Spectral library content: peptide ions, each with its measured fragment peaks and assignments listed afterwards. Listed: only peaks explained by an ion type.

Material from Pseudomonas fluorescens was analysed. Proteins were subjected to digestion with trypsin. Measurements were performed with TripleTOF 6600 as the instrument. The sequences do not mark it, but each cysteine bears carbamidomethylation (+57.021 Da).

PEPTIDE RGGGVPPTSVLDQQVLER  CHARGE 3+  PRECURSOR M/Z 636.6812
86.097 7 imm. L/I
304.165 10 y2
417.243 13 y3
427.242 31 b5
516.312 19 y4
627.342 9 y5-17
644.369 23 y5
722.402 12 b8
746.409 16 b15^2+
755.404 6 y6-17
772.428 16 y6
791.420 37 b9-18
809.421 27 b9
870.435 8 y7-17
880.494 7 a10
887.458 100 y7
890.483 9 b10-18
908.494 33 b10
1000.534 60 y8
1021.573 6 b11
1099.599 6 y9
1392.729 7 b14
Est. probability: 99%